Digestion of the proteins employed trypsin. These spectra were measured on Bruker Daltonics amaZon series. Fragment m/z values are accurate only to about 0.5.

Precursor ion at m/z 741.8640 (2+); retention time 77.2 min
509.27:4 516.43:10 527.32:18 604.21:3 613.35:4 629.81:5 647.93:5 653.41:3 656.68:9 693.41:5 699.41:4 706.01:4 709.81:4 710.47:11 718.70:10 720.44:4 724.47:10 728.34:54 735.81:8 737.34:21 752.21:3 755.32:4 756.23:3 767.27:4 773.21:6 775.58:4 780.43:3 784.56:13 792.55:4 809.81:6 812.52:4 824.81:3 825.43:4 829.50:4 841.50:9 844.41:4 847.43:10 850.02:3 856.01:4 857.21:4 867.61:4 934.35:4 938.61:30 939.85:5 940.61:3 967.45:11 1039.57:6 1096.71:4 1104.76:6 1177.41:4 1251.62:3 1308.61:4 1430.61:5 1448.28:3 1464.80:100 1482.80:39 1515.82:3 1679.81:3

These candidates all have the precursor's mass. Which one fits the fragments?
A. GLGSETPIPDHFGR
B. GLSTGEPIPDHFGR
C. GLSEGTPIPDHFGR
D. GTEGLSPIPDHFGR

The answer is GLSEGTPIPDHFGR, option C.

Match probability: 99%
What each peak is: 516.43 is y4; 527.32 is b6-H2O; 656.68 is y12 2+; 710.47 is y6-H2O; 728.34 is y6; 737.34 is b8-H2O; 755.32 is b8; 841.50 is y7; 938.61 is y8; 967.45 is b10; 1039.57 is y9; 1096.71 is y10; 1104.76 is b11; 1251.62 is b12; 1308.61 is b13